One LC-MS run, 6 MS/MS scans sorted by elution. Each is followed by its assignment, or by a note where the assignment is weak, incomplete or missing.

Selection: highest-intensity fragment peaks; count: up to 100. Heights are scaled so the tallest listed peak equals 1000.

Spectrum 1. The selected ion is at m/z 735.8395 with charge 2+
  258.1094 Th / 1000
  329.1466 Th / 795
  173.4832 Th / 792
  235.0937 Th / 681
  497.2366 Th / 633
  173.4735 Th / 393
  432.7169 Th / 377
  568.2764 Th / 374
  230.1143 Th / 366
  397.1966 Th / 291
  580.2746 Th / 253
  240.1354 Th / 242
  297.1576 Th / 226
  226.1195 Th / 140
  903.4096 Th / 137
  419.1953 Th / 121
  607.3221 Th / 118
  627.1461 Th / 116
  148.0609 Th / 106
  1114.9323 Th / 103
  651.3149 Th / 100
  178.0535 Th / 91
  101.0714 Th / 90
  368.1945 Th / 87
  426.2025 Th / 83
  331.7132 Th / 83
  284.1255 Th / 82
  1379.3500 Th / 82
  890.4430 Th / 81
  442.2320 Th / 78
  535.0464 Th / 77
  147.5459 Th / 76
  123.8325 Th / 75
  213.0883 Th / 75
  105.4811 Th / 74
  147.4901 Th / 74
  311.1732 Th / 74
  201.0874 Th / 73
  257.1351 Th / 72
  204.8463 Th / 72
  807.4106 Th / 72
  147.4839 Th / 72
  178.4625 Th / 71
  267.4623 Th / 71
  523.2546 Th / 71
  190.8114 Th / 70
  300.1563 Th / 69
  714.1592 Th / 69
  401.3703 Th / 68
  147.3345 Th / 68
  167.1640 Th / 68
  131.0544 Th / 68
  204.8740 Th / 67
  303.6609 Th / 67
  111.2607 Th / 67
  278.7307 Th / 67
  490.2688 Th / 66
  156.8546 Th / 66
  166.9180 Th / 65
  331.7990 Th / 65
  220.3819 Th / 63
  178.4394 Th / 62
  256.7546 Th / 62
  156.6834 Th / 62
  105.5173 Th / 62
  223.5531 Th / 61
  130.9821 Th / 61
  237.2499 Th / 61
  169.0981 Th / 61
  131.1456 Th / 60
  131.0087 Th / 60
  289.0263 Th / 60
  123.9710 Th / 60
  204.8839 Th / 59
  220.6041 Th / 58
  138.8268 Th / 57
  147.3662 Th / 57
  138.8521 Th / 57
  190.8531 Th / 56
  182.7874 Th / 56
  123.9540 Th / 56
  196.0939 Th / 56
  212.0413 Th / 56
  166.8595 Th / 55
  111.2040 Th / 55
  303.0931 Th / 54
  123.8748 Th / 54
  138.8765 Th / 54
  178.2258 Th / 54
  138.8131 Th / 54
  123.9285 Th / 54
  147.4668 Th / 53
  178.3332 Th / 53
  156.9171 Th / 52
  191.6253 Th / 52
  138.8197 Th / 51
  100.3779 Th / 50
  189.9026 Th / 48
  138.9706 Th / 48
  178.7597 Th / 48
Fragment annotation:
101.0714: a1
148.0609: y1
230.1143: a2
235.0937: y2
240.1354: internal APA
258.1094: b2
297.1576: internal APQ
311.1732: internal APAA
329.1466: b3
368.1945: internal AAPQ
426.2025: b4
497.2366: b5
568.2764: b6
903.4096: y9
Sequence: (cam)-AEAPAAPQAAETASE
Certainty: 75%

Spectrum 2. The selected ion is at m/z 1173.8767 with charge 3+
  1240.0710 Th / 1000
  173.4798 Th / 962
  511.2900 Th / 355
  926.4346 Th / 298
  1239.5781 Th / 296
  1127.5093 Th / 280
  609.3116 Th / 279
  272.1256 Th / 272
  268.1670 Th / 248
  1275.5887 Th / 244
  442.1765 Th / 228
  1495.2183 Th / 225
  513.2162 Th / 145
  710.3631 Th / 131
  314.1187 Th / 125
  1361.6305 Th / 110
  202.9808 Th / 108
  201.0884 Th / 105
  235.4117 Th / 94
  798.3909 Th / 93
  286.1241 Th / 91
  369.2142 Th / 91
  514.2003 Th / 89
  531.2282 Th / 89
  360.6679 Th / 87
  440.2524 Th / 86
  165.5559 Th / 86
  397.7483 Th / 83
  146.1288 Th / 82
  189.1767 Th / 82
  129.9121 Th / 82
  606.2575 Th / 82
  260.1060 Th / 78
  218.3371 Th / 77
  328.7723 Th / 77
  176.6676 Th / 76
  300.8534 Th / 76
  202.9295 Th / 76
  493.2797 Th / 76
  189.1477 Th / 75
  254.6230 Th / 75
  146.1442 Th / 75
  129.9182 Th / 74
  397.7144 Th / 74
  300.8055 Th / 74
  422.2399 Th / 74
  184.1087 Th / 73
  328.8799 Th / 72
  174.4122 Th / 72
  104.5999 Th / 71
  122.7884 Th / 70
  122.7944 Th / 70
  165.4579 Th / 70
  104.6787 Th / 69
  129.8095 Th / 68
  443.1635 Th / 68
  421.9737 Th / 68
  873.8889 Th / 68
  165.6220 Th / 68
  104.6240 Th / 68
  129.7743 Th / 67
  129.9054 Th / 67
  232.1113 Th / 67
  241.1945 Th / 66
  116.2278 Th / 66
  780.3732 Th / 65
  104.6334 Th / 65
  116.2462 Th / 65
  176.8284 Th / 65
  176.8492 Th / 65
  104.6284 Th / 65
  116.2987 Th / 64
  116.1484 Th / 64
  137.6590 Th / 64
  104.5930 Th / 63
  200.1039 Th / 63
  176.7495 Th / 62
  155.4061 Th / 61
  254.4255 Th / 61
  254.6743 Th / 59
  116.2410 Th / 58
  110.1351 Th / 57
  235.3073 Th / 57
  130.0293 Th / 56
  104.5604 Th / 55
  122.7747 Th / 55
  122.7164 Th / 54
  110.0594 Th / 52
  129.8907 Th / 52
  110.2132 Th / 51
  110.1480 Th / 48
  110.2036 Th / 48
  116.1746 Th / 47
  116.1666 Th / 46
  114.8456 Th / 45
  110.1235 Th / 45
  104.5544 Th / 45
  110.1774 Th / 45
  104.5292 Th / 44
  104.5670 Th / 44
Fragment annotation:
200.1039: internal AAG
232.1113: a2
260.1060: b2
268.1670: internal PAV
272.1256: internal AEA
314.1187: b3-NH3
369.2142: internal PAVT
422.2399: internal PGAPV
440.2524: internal PAVTA
442.1765: b4-H2O
443.1635: b4-NH3
493.2797: internal PGAPVA
511.2900: internal PAVTAA
513.2162: b5-H2O
514.2003: b5-NH3
531.2282: b5
609.3116: y5
710.3631: y6
780.3732: b8-H2O
798.3909: b8
926.4346: y8
1127.5093: y22++
1240.0710: y25++
1275.5887: y26++
1361.6305: y28++
1495.2183: y31++
Sequence: QMAEAPAVTAAPGAPVAAAGEAGEN(deam)C(cam)TVSETPEHAR
Certainty: 70%

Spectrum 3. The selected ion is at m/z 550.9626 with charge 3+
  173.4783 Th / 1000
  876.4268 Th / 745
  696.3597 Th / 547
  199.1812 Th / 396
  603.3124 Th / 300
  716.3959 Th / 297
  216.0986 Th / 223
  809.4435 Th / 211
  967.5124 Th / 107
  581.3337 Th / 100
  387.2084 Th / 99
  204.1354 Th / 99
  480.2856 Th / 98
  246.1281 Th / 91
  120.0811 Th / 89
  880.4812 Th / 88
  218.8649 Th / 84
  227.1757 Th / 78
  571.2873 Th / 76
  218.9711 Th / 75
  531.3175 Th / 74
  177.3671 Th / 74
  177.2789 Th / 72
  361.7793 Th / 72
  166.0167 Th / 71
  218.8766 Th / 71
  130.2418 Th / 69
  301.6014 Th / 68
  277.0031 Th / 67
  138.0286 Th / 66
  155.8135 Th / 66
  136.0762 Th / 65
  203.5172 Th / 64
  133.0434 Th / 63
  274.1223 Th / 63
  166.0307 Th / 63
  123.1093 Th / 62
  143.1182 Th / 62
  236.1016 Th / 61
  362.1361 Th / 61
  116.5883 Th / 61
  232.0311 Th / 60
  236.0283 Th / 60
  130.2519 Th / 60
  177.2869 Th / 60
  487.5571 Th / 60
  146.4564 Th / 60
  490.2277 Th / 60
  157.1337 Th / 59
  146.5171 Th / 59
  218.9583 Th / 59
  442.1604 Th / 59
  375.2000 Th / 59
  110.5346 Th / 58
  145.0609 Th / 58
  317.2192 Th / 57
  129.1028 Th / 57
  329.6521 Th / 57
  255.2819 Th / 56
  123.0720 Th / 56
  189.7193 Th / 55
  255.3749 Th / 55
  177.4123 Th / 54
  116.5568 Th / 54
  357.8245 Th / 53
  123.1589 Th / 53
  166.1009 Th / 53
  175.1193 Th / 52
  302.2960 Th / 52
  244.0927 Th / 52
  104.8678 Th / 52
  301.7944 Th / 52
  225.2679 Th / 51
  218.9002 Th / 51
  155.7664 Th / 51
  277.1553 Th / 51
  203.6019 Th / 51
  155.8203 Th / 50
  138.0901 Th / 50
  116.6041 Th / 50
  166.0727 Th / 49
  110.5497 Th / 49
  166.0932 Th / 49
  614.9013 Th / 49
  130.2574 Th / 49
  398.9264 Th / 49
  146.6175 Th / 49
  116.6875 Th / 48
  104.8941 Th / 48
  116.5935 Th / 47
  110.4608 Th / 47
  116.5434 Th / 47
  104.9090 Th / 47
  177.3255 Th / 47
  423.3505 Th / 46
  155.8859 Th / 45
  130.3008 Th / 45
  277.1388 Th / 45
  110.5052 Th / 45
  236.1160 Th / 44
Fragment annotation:
129.1028: y1-H2O
136.0762: imm. Y
145.0609: b2
204.1354: y2
216.0986: b3
317.2192: y3
480.2856: y4
571.2873: b7
581.3337: y5
696.3597: y6
809.4435: y7
880.4812: y8
967.5124: y9
Sequence: SGAVAQGLSAIN(deam)TYLGK
Certainty: 99%
Elemental formula: C72H119N19O25 | Calculated monoisotopic mass: 1649.8625 Da | Precursor mass error: +2.1 ppm | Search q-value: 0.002 | Protein match: Adenylyl-sulphate reductase, alpha subunit (aprA, Q72DT2) | Residues: 67-83 | Species: Nitratidesulfovibrio vulgaris

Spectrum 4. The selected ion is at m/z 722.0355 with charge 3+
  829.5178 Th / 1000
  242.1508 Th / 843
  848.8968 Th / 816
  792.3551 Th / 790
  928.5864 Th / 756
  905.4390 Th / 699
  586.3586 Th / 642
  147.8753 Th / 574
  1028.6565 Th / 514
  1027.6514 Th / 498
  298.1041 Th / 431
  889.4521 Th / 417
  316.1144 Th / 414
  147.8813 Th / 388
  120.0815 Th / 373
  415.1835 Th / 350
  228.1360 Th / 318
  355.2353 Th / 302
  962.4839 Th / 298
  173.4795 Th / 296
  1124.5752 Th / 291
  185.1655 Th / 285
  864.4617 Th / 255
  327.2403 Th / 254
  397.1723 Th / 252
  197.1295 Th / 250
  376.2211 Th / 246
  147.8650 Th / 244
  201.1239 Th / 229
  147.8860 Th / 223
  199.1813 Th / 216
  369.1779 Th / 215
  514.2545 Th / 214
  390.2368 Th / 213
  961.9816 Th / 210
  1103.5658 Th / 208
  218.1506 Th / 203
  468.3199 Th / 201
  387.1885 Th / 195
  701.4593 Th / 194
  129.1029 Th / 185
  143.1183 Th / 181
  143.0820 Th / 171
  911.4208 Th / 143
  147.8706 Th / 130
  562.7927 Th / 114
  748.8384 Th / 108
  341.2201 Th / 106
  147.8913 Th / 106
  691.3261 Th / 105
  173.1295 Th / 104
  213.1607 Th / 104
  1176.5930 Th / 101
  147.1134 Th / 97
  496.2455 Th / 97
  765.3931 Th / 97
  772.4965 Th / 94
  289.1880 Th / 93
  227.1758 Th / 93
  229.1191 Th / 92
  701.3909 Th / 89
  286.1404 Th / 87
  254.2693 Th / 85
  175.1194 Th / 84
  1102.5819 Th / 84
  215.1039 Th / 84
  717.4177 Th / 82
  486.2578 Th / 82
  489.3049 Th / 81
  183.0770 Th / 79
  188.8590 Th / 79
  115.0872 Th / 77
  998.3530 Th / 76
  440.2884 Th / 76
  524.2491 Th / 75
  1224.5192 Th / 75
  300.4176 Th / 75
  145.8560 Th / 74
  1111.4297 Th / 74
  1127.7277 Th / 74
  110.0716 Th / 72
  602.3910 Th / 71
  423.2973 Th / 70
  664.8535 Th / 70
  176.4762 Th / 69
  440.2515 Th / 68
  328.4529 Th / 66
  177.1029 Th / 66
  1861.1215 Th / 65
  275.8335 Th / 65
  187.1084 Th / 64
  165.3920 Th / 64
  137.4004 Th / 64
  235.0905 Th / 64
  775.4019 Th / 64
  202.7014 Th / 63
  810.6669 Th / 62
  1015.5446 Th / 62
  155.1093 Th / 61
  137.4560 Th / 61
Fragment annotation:
115.0872: a2
129.1029: y1-H2O
143.0820: b2
147.1134: y1
187.1084: y4-NH3++
201.1239: y2-NH3
218.1506: y2
242.1508: b3
289.1880: y3
327.2403: a4
355.2353: b4
390.2368: y4
440.2515: internal PVTAA
468.3199: b5
489.3049: y5
586.3586: y6
691.3261: y14++
701.3909: y7
748.8384: y15++
792.3551: y16++
848.8968: y17++
889.4521: y9
905.4390: y18++
961.9816: y19++
962.4839: y19++ M+1
1176.5930: b12
Sequence: AAVILISDGEANVGMDPVTAAK with a sodium ion in place of a proton (+21.982 Da) (unlocalised)
Certainty: 90%
Protein match: OmpA family protein (DVU_1422, Q72C62) | Residues: 153-174 | Species: Nitratidesulfovibrio vulgaris

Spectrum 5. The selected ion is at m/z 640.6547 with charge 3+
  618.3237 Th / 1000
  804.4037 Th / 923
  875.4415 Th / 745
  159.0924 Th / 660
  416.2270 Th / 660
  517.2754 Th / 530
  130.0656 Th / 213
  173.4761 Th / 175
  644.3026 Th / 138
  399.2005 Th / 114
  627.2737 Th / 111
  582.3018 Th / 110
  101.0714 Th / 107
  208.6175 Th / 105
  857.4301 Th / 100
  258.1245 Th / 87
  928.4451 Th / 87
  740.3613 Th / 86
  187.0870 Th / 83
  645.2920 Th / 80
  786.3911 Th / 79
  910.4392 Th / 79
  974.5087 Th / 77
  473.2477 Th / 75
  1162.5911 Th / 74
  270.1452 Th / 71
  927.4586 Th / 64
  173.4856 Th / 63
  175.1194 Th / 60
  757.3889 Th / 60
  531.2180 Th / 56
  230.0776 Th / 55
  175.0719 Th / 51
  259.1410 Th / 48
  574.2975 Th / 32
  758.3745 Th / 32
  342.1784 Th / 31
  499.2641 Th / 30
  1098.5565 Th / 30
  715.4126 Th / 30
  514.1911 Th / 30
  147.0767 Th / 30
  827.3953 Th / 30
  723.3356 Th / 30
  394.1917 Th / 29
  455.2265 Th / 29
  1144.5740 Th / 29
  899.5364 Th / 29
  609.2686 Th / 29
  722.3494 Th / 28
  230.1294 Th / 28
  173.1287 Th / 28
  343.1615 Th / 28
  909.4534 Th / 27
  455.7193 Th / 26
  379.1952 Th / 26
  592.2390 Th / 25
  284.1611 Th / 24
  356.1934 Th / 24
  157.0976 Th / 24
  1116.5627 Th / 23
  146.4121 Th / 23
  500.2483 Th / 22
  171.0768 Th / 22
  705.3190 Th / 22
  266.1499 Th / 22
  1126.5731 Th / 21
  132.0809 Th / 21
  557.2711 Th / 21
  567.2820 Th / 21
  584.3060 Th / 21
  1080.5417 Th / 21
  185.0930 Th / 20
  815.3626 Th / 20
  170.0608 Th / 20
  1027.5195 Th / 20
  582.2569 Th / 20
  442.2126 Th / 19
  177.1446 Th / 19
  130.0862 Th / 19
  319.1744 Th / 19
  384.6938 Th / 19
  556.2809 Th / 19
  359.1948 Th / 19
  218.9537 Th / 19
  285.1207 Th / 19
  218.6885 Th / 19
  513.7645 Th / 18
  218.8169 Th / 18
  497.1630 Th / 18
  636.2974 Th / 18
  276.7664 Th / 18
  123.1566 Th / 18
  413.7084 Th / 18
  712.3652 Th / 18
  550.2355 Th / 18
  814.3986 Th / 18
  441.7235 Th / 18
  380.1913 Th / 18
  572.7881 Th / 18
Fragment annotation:
101.0714: imm. Q
147.0767: a2
157.0976: internal PS-CO
159.0924: imm. W
175.0719: b2
175.1194: y1
185.0930: internal PS
208.6175: y4++
230.0776: internal NN(deam)
230.1294: internal AW-CO
258.1245: internal AW
259.1410: y5++
285.1207: b3-H2O
319.1744: y3
343.1615: internal NN(deam)L
359.1948: internal STVA
394.1917: y7-NH3++
399.2005: y4-NH3
416.2270: y4
499.2641: y5-H2O
500.2483: y5-NH3
514.1911: b5-H2O
517.2754: y5
572.7881: y11-H2O++
618.3237: y6
627.2737: b6-H2O
645.2920: b6
740.3613: b7-H2O
758.3745: b7
786.3911: y7-H2O
804.4037: y7
827.3953: b8-H2O
857.4301: y8-H2O
875.4415: y8
928.4451: b9-H2O
974.5087: y9
1027.5195: b10-H2O
1098.5565: b11-H2O
1116.5627: b11
1144.5740: y11-H2O
1162.5911: y11
Sequence: SSQNN(deam)LLSTVAWTTPSGR
Certainty: 35%
Also possible: SSQN(deam)NLLSTVAWTTPSGR (prob. 25%); SSQNNLLSTVAWTTPSGR isolated at M+1 (prob. 5%)

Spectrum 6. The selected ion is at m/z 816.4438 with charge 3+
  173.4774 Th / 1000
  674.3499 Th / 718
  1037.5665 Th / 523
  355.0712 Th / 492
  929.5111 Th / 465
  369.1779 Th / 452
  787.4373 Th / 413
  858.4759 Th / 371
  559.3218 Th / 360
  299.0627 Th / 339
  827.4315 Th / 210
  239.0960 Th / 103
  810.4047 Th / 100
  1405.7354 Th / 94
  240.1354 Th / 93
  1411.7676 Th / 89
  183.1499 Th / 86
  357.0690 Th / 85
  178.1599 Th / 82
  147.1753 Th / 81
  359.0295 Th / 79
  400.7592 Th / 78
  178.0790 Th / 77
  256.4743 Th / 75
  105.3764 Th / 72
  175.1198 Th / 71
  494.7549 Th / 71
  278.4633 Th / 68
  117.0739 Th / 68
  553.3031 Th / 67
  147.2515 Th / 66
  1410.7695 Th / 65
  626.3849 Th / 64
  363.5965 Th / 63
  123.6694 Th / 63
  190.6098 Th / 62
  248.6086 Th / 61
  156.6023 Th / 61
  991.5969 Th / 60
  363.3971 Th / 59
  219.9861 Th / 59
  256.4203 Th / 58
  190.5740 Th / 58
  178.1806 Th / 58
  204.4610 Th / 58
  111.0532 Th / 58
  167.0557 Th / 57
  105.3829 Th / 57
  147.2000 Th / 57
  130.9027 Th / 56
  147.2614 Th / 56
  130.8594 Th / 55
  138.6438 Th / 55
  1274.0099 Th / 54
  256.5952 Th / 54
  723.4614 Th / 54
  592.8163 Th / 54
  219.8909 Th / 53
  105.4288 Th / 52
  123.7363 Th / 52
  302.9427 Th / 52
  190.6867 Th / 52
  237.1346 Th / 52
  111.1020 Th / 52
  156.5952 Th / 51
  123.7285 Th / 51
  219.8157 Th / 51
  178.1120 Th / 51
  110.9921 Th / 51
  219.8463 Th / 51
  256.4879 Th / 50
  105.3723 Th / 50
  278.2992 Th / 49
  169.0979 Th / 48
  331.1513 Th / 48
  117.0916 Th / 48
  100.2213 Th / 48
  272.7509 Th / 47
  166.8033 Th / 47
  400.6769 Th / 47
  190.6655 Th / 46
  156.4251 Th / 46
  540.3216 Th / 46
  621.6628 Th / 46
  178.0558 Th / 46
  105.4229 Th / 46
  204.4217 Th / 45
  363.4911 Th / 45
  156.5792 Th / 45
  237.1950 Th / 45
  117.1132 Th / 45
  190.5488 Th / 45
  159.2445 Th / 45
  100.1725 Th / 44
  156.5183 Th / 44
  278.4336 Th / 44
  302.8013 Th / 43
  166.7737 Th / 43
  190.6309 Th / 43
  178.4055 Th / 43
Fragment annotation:
175.1198: y1
240.1354: internal PAA
369.1779: internal PAAE
553.3031: internal PAAELA
559.3218: y5
674.3499: y6
787.4373: y7
810.4047: b8-NH3
827.4315: b8
858.4759: y8
929.5111: y9
1037.5665: b10
1405.7354: b14
1410.7695: y14
1411.7676: y14 M+1
Sequence: LGDNVSLQPIPAAELAAIN(deam)GVLDR
Certainty: 90%
Elemental formula: C107H179N29O36 | Calculated monoisotopic mass: 2446.3068 Da | Precursor mass error: +1.2 ppm | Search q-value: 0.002 | Protein match: Uncharacterized protein (DVU_0851, Q72DS8) | Residues: 83-106 | Species: Nitratidesulfovibrio vulgaris

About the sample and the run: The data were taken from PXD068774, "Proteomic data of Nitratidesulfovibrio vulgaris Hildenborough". The biological material was derived from Nitratidesulfovibrio vulgaris str. Hildenborough. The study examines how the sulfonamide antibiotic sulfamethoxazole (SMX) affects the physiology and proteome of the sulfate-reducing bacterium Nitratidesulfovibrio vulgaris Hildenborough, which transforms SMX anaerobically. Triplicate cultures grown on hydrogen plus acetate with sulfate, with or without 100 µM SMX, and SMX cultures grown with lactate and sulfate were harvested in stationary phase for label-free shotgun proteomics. The sample: strain: Hildenborough DSM 644; material: whole cell pellet; treatment: no sulfamethoxazole; dose: 0 µM; medium: hydrogen, acetate, sulfate; time: day 31, late stationary phase; extract: tryptic digest of crude extract. The peptides result from digestion with trypsin. MS/MS on Orbitrap Fusion, fragmentation by HCD.